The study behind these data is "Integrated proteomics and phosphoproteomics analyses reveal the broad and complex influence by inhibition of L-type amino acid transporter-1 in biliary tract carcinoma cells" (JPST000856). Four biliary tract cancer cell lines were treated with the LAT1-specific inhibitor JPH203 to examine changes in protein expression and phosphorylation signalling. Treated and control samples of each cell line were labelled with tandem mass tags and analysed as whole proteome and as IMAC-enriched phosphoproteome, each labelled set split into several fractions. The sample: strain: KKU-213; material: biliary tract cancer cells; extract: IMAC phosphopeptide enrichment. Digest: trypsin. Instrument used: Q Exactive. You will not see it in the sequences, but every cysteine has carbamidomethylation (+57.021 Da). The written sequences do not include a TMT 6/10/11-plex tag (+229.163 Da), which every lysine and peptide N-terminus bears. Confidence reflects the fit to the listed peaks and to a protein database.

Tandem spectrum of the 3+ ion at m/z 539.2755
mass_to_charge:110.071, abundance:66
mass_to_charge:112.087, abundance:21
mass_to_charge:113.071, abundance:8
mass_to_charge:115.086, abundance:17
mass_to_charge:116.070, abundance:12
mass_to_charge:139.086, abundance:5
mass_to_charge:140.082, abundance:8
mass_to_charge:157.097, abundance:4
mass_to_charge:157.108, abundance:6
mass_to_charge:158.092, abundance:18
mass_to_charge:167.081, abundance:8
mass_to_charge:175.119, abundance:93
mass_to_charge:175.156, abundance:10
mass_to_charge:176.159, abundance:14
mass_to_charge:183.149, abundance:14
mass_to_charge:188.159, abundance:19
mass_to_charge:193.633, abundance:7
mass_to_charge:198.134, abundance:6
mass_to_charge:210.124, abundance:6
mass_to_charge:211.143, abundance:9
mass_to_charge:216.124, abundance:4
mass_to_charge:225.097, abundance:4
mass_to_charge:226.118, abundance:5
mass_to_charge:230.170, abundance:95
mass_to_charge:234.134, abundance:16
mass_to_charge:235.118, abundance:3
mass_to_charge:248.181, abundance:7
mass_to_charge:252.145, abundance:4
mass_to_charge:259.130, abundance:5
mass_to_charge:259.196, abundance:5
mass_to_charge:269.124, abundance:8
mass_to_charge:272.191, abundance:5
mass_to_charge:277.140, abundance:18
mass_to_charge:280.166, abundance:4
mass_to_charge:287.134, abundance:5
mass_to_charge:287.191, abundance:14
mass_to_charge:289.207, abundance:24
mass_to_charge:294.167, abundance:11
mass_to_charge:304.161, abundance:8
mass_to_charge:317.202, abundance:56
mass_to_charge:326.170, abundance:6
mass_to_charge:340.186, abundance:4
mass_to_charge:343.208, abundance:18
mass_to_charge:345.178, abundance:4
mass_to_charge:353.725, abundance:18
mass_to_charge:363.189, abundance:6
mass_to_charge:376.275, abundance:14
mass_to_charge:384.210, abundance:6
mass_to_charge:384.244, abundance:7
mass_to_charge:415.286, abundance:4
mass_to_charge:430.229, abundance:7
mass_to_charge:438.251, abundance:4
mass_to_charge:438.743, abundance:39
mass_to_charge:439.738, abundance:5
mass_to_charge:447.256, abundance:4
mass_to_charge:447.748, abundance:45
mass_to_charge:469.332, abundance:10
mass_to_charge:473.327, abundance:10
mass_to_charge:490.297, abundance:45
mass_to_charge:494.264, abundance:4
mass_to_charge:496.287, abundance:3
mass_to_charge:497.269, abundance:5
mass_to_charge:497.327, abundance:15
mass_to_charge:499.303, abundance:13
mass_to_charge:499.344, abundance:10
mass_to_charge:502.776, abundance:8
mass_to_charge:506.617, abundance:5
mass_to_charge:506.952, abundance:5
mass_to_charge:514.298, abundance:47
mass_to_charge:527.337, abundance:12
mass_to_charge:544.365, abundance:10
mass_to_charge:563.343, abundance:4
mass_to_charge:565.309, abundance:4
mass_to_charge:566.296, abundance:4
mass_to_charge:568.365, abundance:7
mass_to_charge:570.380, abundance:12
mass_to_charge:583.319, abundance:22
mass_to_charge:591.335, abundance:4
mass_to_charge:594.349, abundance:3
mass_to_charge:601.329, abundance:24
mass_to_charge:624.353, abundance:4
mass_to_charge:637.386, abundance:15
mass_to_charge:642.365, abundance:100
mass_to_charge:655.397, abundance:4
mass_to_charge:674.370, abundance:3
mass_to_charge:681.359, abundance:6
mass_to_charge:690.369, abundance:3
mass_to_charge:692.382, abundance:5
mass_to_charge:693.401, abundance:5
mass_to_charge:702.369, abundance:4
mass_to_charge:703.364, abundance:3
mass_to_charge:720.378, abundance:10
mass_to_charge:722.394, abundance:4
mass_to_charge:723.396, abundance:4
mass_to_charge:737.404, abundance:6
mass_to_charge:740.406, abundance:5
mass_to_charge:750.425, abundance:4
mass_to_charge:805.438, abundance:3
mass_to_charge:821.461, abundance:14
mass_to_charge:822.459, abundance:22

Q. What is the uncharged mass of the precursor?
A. M = (m/z − 1.00728) × 3 = 1614.805 Da.

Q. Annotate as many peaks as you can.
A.
- imm. H, 110.071
- imm. R-NH3, 112.087
- y1-H2O+, 157.108
- y1-NH3+, 158.092
- y1+, 175.119
- PL-CO internal, 183.149
- PL internal, 211.143
- tag ion, 230.170
- y2-NH3+, 287.134
- a1+, 289.207
- HR internal, 294.167
- y2+, 304.161
- b1+, 317.202
- PLD internal, 326.170
- PLE internal, 340.186
- y7-H3PO4++, 438.743
- y4-H2O+, 496.287
- y4-NH3+, 497.269
- a3+, 499.344
- b7-H3PO4++, 502.776
- precursor-H3PO4+++, 506.617
- precursor-H3PO4+++ 13C, 506.952
- y4+, 514.298
- b3+, 527.337
- y5-H3PO4+, 583.319
- y10-H3PO4++, 601.329
- b4-H2O+, 624.353
- b4+, 642.365

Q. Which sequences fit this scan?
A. SPLDHRS[+79.9663]PLER
Probability correct: 0.99

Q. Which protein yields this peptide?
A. Chromodomain-helicase-DNA-binding protein 2 (CHD2, O14647), residues 1801 to 1811.

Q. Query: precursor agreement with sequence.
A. By calculation the m/z is 539.2767, which means an error of -2.2 ppm.

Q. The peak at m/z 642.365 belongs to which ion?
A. m/z 642.365 is due to b4+, that is, the first 4 residues (SPLD), charge 1+.

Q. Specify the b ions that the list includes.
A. b1, b3 and b4.